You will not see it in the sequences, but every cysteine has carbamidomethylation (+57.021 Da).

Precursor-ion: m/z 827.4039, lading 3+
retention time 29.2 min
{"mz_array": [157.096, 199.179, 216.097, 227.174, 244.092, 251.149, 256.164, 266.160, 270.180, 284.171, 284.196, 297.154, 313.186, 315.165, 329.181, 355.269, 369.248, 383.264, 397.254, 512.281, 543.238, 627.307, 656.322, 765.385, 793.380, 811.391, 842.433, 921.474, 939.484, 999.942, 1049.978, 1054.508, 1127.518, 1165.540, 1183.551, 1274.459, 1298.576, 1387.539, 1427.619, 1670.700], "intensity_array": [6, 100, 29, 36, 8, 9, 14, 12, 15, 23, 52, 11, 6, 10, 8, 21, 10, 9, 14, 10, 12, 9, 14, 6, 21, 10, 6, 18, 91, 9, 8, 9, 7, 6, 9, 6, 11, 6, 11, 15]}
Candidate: IIGVVSQINEEDEDPSKDDIHK
ID confidence: firm
Modifications: none
Molecular formula: C105H170N28O41
Calculated mass: 2479.2078 Da
Error: -7.2 ppm
Share of listed intensity explained: 92%
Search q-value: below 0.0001
Residues the ladder does not order: S6-I8, N9-E10, S16-K17, H21-K22
Explained peaks:
| m/z | ion |
|---|---|
| 157.096 | int. GV |
| 199.179 | a2 |
| 216.097 | int. SQ |
| 227.174 | b2 |
| 244.092 | int. NE |
| 251.149 | int. IH |
| 256.164 | int. GVV |
| 266.160 | y2-H2O |
| 270.180 | int. IGV |
| 284.171 | y2 |
| 284.196 | b3 |
| 297.154 | int. VSQ-H2O |
| 313.186 | int. PSK |
| 315.165 | int. VSQ |
| 329.181 | int. SQI |
| 355.269 | a4 |
| 369.248 | int. IGVV |
| 383.264 | b4 |
| 397.254 | y3 |
| 512.281 | y4 |
| 543.238 | int. PSKDD |
| 627.307 | y5 |
| 656.322 | int. PSKDDI |
| 842.433 | y7 |
| 921.474 | y8-H2O |
| 939.484 | y8 |
| 999.942 | y17(2+) |
| 1054.508 | y9 |
| 1127.518 | y20(2+) |
| 1165.540 | y10-H2O |
| 1183.551 | y10 |
| 1298.576 | y11 |
| 1427.619 | y12 |
| 1670.700 | y14 |

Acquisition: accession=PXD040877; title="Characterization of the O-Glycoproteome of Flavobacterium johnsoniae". The specimen is from Flavobacterium johnsoniae UW101. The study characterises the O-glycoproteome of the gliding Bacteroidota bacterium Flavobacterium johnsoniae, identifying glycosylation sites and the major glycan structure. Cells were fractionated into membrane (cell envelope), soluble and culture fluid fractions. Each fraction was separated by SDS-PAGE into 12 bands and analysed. Sample details: strain: UW101; material: soluble fraction; extract: SDS-PAGE gel bands, trypsin digest. The protease used was trypsin. These spectra were measured on Orbitrap Fusion Lumos.